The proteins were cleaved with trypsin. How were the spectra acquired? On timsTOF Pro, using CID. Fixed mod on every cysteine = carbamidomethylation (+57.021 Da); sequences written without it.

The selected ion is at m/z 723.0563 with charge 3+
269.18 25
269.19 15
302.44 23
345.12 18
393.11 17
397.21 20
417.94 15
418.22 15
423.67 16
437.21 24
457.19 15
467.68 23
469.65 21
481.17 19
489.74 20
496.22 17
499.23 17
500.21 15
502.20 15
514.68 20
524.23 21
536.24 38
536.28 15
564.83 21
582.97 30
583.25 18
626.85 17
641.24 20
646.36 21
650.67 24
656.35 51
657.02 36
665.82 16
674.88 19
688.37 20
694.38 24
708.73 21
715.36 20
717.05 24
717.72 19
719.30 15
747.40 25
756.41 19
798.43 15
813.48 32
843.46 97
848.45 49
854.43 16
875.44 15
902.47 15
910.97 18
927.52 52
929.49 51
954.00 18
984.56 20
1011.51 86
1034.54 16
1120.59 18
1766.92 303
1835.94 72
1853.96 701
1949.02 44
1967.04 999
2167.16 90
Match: SLLSGNTELKIYTETWLAK (very likely, 90%)
Mods: none
Share of listed intensity explained: 69%
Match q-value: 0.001
Order not fixed by the main ion series: S1-L2, G5-N6, T7-L9, K10-I11, E14-K19
Marked peaks:
mz,ion
747.40,y6
848.45,y7
1011.51,y8
626.85,y10++
798.43,y13++
1766.92,y15
1853.96,y16
1967.04,y17
656.35,y17+++
674.88,y11-NH3++
875.44,y15-NH3++
1835.94,y16-H2O
1949.02,y17-H2O
717.05,prec-H2O+++
2167.16,prec